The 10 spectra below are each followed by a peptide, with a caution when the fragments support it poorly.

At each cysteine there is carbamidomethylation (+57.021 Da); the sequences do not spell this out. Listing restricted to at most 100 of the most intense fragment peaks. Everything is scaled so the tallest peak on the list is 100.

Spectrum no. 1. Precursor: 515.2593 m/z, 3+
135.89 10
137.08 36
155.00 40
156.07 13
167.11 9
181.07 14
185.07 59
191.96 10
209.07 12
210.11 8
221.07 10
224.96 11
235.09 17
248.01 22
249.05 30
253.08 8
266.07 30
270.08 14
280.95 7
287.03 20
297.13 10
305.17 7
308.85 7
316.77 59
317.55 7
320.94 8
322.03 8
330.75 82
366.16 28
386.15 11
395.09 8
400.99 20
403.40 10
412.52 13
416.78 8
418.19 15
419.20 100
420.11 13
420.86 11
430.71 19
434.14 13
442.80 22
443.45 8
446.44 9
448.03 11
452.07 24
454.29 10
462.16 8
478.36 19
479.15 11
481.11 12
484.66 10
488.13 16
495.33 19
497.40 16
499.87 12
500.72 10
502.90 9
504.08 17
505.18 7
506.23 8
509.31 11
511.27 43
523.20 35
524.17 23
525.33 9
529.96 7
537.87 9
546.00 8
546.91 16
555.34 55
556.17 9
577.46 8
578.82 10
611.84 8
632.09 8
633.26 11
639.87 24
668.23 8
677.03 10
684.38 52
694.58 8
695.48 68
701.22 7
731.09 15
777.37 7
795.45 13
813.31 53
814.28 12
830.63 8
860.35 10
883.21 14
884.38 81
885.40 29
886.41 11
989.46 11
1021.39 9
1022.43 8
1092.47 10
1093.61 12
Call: HQWAHAEEK(+8.01)PHR(+10.01) (0.99)
Formula: C55[13C]12H96N18[15N]6O18
Protein: Zinc finger protein 316 (ZNF316, A6NFI3)
Protein's organism: Homo sapiens
Order not fixed by the main ion series: H1-Q2
Annotated peaks: 185.07 is y1 | 419.20 is y3 | 555.34 is y4 | 684.38 is y5 | 813.31 is y6 | 884.38 is y7 | 442.80 is y7(2+) | 1021.39 is y8 | 511.27 is y8(2+) | 1092.47 is y9 | 546.91 is y9(2+) | 639.87 is y10(2+) | 266.07 is b2 | 452.07 is b3 | 523.20 is b4 | 366.16 is b6(2+) | 860.35 is b7 | 430.71 is b7(2+) | 989.46 is b8 | 495.33 is b8(2+) | 611.84 is b10(2+) | 167.11 is y1-H2O | 305.17 is y2-NH3 | 248.01 is b2-H2O | 249.05 is b2-NH3 | 506.23 is b4-NH3 | 330.75 is b5(2+) or b8(3+) | 509.31 is precursor-H2O(3+) | 420.11 is y3+i | 556.17 is y4+i | 814.28 is y6+i | 885.40 is y7+i

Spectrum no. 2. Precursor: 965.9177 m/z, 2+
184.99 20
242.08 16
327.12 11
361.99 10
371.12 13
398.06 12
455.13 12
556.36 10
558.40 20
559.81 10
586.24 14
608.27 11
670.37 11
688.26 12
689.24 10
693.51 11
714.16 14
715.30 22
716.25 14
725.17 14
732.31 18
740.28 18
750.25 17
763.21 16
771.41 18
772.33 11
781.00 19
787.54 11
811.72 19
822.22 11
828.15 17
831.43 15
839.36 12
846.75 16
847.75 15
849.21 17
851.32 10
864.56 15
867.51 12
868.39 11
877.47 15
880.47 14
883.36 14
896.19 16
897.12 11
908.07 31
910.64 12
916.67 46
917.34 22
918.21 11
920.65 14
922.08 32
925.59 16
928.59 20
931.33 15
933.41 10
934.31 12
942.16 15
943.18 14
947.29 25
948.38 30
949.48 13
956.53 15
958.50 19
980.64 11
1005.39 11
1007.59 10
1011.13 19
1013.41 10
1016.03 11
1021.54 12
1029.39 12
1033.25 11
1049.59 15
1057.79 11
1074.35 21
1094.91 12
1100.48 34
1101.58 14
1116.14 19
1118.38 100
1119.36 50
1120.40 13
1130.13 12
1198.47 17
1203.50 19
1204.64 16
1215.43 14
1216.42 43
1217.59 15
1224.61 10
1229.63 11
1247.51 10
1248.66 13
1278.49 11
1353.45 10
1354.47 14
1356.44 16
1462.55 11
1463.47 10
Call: no confident match

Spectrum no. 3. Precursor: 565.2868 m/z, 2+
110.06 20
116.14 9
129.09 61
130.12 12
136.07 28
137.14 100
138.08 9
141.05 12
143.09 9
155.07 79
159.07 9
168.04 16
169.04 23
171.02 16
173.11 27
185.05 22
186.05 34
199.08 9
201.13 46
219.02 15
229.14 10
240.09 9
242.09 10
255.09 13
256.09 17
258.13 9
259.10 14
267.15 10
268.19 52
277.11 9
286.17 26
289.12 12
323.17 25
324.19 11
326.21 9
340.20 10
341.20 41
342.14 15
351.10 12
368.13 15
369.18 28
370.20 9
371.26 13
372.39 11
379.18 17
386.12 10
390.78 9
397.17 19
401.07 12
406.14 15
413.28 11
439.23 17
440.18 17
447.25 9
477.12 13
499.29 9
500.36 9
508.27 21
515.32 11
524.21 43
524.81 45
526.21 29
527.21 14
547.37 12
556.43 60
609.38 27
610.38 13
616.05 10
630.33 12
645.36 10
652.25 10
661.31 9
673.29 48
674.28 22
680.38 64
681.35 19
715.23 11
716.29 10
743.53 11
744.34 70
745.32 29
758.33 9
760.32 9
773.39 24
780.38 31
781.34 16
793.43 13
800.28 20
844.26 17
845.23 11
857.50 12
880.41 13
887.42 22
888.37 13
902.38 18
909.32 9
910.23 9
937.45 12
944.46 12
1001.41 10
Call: QGSLAM(+15.99)EELK(+8.01) (0.99)
Formula: C40[13C]6H80N10[15N]2O18S
Protein: Leukosialin (SPN, P16150)
Protein's organism: Homo sapiens
Order not fixed by the main ion series: none
Annotated peaks: 155.07 is y1 | 268.19 is y2 | 397.17 is y3 | 526.21 is y4 | 673.29 is y5 | 744.34 is y6 | 857.50 is y7 | 944.46 is y8 | 1001.41 is y9 | 186.05 is b2 | 386.12 is b4 | 137.14 is y1-H2O | 379.18 is y3-H2O | 508.27 is y4-H2O | 168.04 is b2-H2O | 169.04 is b2-NH3 | 255.09 is b3-H2O | 256.09 is b3-NH3 | 368.13 is b4-H2O | 369.18 is b4-NH3 | 439.23 is b5-H2O | 715.23 is b7-H2O | 556.43 is precursor-H2O(2+) | 370.20 is b4-NH3+i | 674.28 is y5+i | 745.32 is y6+i

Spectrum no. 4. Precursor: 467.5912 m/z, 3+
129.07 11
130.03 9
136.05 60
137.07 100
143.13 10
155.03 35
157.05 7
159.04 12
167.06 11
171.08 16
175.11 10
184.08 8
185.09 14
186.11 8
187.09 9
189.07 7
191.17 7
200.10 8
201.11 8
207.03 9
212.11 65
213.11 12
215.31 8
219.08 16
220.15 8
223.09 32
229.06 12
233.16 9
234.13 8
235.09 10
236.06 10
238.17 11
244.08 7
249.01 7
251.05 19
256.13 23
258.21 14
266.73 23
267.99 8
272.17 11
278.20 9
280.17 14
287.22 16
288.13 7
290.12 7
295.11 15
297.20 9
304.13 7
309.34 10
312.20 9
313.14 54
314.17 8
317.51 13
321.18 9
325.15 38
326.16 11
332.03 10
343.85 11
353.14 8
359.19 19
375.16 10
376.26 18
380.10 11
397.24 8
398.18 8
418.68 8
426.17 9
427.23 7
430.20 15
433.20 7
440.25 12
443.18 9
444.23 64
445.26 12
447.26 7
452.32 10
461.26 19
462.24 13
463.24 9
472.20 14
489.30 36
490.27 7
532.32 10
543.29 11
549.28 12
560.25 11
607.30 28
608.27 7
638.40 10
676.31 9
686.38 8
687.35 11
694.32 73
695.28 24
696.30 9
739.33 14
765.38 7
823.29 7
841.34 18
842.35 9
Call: VK(+8.01)PNIFSYMGTK(+8.01) (0.99)
Formula: C52[13C]12H101N11[15N]4O17S
Protein: Pseudouridylate synthase 7 homolog (PUS7, Q96PZ0)
Protein's organism: Homo sapiens
Order not fixed by the main ion series: V1-K2
Annotated peaks: 155.03 is y1 | 256.13 is y2 | 313.14 is y3 | 157.05 is y3(2+) | 444.23 is y4 | 223.09 is y4(2+) | 607.30 is y5 | 304.13 is y5(2+) | 694.32 is y6 | 841.34 is y7 | 236.06 is b2 | 167.06 is b3(2+) | 447.26 is b4 | 560.25 is b5 | 137.07 is y1-H2O | 238.17 is y2-H2O | 426.17 is y4-H2O | 219.08 is b2-NH3 | 430.20 is b4-NH3 | 543.29 is b5-NH3 | 136.05 is imm. Y | 445.26 is y4+i | 608.27 is y5+i | 695.28 is y6+i | 842.35 is y7+i

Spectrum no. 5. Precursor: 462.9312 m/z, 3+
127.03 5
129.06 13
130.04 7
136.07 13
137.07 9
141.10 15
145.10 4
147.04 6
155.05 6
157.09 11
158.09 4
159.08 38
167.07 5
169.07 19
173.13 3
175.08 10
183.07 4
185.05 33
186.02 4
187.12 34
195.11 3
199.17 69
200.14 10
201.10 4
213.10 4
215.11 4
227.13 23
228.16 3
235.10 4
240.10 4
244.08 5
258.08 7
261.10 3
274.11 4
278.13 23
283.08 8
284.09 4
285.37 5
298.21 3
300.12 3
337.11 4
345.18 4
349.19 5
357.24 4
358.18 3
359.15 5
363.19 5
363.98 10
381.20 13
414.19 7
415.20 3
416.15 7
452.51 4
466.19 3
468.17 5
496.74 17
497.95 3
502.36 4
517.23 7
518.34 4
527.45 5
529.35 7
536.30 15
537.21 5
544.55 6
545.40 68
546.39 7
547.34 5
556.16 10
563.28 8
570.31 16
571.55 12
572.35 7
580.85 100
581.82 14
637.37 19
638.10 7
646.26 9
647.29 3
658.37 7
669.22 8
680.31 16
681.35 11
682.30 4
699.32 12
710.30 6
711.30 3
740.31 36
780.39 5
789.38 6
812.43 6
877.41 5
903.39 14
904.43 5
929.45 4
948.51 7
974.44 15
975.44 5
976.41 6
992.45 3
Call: IIAPANMER(+10.01)PVR(+10.01) (0.99)
Formula: C47[13C]12H103N11[15N]8O16S
Protein: Abl interactor 1 (ABI1, Q8IZP0)
Protein's organism: Homo sapiens
Order not fixed by the main ion series: N6-R9, P10-V11
Annotated peaks: 185.05 is y1 | 381.20 is y3 | 992.45 is y8 | 496.74 is y8(2+) | 545.40 is y9(2+) | 580.85 is y10(2+) | 637.37 is y11(2+) | 227.13 is b2 | 298.21 is b3 | 466.19 is b5 | 903.39 is y7-H2O | 974.44 is y8-H2O | 536.30 is y9-H2O(2+) | 199.17 is a2 | 904.43 is y7-H2O+i | 975.44 is y8-H2O+i

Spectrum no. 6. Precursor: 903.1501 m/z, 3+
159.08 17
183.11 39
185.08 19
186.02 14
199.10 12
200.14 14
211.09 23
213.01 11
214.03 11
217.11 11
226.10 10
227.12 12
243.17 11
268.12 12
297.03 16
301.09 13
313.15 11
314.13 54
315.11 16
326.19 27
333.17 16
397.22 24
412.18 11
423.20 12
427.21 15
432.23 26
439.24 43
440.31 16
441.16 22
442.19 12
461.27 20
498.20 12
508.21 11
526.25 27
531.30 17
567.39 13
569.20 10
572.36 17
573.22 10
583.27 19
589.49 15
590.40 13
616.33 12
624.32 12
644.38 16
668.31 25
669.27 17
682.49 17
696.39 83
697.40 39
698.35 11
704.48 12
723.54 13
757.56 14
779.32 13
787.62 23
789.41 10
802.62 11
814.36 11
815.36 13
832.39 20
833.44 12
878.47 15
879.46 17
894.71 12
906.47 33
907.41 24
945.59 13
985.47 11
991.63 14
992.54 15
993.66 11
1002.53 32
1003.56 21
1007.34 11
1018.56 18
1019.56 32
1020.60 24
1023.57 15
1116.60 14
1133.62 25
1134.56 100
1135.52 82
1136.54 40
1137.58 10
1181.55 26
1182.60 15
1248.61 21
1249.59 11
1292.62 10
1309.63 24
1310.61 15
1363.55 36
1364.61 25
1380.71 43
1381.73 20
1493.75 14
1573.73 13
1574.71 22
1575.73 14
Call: R(+10.01)FPDGIPLLDPIDDMGIQDQGLK(+8.01)K(+8.01) (0.99)
Formula: C101[13C]18H193N23[15N]8O37S
Protein: Exosome RNA helicase MTR4 (MTREX, P42285)
Protein's organism: Homo sapiens
Order not fixed by the main ion series: R1-F2, P3-D4, G21-K24
Annotated peaks: 461.27 is y4 | 589.49 is y5 | 704.48 is y6 | 832.39 is y7 | 945.59 is y8 | 1002.53 is y9 | 1133.62 is y10 | 567.39 is y10(2+) | 1248.61 is y11 | 1363.55 is y12 | 682.49 is y12(2+) | 1573.73 is y14 | 787.62 is y14(2+) | 314.13 is b2 | 526.25 is b4 | 583.27 is b5 | 696.39 is b6 | 397.22 is b7(2+) | 906.47 is b8 | 1019.56 is b9 | 1134.56 is b10 | 616.33 is b11(2+) | 1574.71 is b14 | 572.36 is y5-NH3 | 508.21 is b4-H2O | 498.20 is a4 | 668.31 is a6 | 878.47 is a8 | 1116.60 is b10-H2O or y10-NH3 | 697.40 is b6+i | 833.44 is y7+i | 907.41 is b8+i | 1003.56 is y9+i | 1020.60 is b9+i | 1135.52 is b10+i | 1249.59 is y11+i | 1364.61 is y12+i | 1575.73 is b14+i

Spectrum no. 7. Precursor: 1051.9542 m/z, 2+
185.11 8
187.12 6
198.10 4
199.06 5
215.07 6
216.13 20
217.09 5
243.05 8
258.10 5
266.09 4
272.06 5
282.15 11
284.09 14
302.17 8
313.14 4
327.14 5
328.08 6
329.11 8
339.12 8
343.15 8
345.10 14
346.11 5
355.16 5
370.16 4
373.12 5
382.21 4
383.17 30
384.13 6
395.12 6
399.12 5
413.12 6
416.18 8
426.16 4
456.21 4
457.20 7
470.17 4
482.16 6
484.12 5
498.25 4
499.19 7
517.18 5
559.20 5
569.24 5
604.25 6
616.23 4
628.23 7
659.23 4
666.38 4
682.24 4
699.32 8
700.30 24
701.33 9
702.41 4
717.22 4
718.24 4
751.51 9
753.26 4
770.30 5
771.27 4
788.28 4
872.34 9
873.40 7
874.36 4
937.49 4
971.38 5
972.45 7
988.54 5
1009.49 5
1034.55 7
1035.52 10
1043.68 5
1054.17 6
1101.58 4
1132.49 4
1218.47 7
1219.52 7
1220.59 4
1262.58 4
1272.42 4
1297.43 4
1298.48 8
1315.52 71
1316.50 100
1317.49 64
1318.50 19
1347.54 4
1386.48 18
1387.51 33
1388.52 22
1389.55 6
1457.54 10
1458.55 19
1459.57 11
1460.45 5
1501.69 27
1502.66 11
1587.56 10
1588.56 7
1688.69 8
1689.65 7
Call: SQEATEAAPSCVGDMADTPR(+10.01) (0.99)
Formula: C76[13C]6H133N21[15N]4O35S2
Protein: Septin-9 (SEPTIN9, Q9UHD8)
Protein's organism: Homo sapiens
Order not fixed by the main ion series: S1-Q2, G13-D14
Annotated peaks: 185.11 is y1 | 282.15 is y2 | 383.17 is y3 | 498.25 is y4 | 569.24 is y5 | 700.30 is y6 | 872.34 is y8 | 971.38 is y9 | 1218.47 is y11 | 1315.52 is y12 | 1457.54 is y14 | 216.13 is b2 | 345.10 is b3 | 416.18 is b4 | 517.18 is b5 | 717.22 is b7 | 788.28 is b8 | 972.45 is b10 | 1132.49 is b11 | 682.24 is y6-H2O | 1297.43 is y12-H2O | 1298.48 is y12-NH3 | 198.10 is b2-H2O | 199.06 is b2-NH3 | 327.14 is b3-H2O | 328.08 is b3-NH3 | 399.12 is b4-NH3 | 499.19 is b5-H2O | 628.23 is b6-H2O | 699.32 is b7-H2O | 770.30 is b8-H2O | 1587.56 is b16-H2O | 1386.48 is y13 or b14-NH3 | 384.13 is y3+i | 701.33 is y6+i

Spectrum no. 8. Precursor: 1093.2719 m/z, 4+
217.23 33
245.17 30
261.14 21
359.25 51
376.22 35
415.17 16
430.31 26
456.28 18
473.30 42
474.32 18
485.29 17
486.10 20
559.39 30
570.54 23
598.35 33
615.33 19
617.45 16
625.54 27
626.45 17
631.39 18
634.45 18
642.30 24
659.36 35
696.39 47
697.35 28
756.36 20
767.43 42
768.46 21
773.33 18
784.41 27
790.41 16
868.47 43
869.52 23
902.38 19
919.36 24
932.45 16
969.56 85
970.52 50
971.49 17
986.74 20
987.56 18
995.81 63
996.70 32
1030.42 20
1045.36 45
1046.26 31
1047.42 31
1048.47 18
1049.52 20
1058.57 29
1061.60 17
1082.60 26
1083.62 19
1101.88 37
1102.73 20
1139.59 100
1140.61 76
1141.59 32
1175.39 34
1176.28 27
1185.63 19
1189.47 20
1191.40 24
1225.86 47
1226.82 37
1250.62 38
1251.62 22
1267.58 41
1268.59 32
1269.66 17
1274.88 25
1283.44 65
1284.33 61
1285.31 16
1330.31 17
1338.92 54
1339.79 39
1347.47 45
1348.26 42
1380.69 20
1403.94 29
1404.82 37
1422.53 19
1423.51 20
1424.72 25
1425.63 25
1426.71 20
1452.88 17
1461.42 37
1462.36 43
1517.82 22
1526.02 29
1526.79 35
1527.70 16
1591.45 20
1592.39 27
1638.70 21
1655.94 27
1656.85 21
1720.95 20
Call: AAPFNNWMEGAMEDLQDTFIVHTIEEIQGLTTAHEQFK(+8.01) (0.99)
Formula: C188[13C]6H289N47[15N]2O62S2
Protein: Alpha-actinin-1 (ACTN1, P12814)
Protein's organism: Homo sapiens
Order not fixed by the main ion series: A1-N6, W7-M8, E9-A11, I20-V21, H22-I24, Q36-K38
Annotated peaks: 430.31 is y3 | 559.39 is y4 | 696.39 is y5 | 767.43 is y6 | 868.47 is y7 | 969.56 is y8 | 485.29 is y8(2+) | 1082.60 is y9 | 1139.59 is y10 | 570.54 is y10(2+) | 1267.58 is y11 | 634.45 is y11(2+) | 1380.69 is y12 | 1638.70 is y14 | 1101.88 is y19(2+) | 1175.39 is y20(2+) | 1225.86 is y21(2+) | 1283.44 is y22(2+) | 1347.47 is y23(2+) | 1403.94 is y24(2+) | 1461.42 is y25(2+) | 1526.02 is y26(2+) | 1591.45 is y27(2+) | 615.33 is b6 | 932.45 is b8 | 1189.47 is b11 | 1191.40 is b21(2+) | 784.41 is b7-NH3 | 1061.60 is b9 or y27(3+) | 1250.62 is b22-H2O(2+) or y11-NH3 | 768.46 is y6+i | 869.52 is y7+i | 970.52 is y8+i | 1083.62 is y9+i | 1140.61 is y10+i | 1268.59 is y11+i

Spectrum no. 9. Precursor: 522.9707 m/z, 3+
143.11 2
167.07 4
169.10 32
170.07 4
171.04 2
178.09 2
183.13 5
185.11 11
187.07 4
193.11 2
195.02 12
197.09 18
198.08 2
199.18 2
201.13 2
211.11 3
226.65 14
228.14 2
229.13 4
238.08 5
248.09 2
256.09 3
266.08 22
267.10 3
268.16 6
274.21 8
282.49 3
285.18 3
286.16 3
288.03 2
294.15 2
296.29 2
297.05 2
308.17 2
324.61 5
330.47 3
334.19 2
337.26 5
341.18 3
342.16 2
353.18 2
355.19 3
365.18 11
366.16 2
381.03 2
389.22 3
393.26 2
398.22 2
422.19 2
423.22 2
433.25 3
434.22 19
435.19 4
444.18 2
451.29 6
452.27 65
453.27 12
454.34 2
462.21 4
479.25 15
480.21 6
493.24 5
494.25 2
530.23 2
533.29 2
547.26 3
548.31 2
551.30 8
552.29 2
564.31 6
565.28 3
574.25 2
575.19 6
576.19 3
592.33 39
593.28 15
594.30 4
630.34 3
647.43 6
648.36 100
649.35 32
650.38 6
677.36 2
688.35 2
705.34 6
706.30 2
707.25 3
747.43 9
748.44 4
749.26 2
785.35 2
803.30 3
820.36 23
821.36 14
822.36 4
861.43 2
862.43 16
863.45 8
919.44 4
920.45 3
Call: GHAVNLLDVPVPVAR(+10.01) (0.99)
Formula: C64[13C]6H117N17[15N]4O19
Protein: Dynamin-1-like protein (DNM1L, O00429)
Protein's organism: Homo sapiens
Order not fixed by the main ion series: G1-H2
Annotated peaks: 185.11 is y1 | 256.09 is y2 | 355.19 is y3 | 452.27 is y4 | 226.65 is y4(2+) | 551.30 is y5 | 648.36 is y6 | 747.43 is y7 | 862.43 is y8 | 195.02 is b2 | 266.08 is b3 | 365.18 is b4 | 479.25 is b5 | 592.33 is b6 | 705.34 is b7 | 820.36 is b8 | 919.44 is b9 | 434.22 is y4-H2O | 630.34 is y6-H2O | 248.09 is b3-H2O | 462.21 is b5-NH3 | 574.25 is b6-H2O | 366.16 is b4+i | 453.27 is y4+i | 480.21 is b5+i | 552.29 is y5+i | 593.28 is b6+i | 649.35 is y6+i | 706.30 is b7+i | 748.44 is y7+i | 821.36 is b8+i | 863.45 is y8+i | 920.45 is b9+i

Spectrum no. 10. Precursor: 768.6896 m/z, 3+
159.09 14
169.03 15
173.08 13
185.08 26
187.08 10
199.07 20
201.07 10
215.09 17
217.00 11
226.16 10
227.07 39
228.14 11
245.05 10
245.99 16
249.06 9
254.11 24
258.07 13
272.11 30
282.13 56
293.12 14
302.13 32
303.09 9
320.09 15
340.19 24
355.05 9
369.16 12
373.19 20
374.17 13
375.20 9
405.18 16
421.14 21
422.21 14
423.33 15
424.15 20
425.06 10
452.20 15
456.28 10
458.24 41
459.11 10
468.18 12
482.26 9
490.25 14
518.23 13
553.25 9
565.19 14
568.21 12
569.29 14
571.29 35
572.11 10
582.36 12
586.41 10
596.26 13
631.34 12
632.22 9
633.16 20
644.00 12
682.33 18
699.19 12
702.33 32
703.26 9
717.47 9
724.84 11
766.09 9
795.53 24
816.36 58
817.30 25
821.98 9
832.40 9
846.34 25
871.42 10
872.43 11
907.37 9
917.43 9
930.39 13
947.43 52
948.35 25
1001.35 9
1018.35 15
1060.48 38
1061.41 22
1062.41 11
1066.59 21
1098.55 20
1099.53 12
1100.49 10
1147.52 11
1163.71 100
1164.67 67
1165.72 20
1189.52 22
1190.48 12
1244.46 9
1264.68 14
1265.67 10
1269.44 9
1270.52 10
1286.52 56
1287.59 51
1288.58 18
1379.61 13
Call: ATFMYEQFPELMNMLWSR(+10.01) (0.99)
Formula: C99[13C]6H152N20[15N]4O28S3
Protein: Clathrin interactor 1 (CLINT1, Q14677)
Protein's organism: Homo sapiens
Order not fixed by the main ion series: A1-T2, M4-Y5, E6-Q7
Annotated peaks: 185.08 is y1 | 272.11 is y2 | 458.24 is y3 | 571.29 is y4 | 702.33 is y5 | 816.36 is y6 | 947.43 is y7 | 1060.48 is y8 | 1189.52 is y9 | 1286.52 is y10 | 644.00 is y10(2+) | 717.47 is y11(2+) | 846.34 is y13(2+) | 1066.59 is y16(2+) | 173.08 is b2 | 320.09 is b3 | 871.42 is b7 | 1018.35 is b8 | 1244.46 is b10 | 254.11 is y2-H2O | 553.25 is y4-H2O | 930.39 is y7-NH3 | 302.13 is b3-H2O | 596.26 is b5-H2O | 1001.35 is b8-NH3 | 159.09 is imm. W | 459.11 is y3+i | 572.11 is y4+i | 703.26 is y5+i | 817.30 is y6+i | 948.35 is y7+i | 1061.41 is y8+i | 1190.48 is y9+i | 1287.59 is y10+i

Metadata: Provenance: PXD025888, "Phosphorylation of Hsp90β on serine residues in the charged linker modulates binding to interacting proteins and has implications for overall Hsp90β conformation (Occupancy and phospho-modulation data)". Sampled organism(s): Homo sapiens. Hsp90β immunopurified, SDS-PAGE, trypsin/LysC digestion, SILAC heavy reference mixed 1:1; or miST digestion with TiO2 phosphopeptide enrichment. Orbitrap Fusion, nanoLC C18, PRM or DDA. Instrument: Orbitrap Fusion. MS2 resolution: low (0.5 m/z tolerance).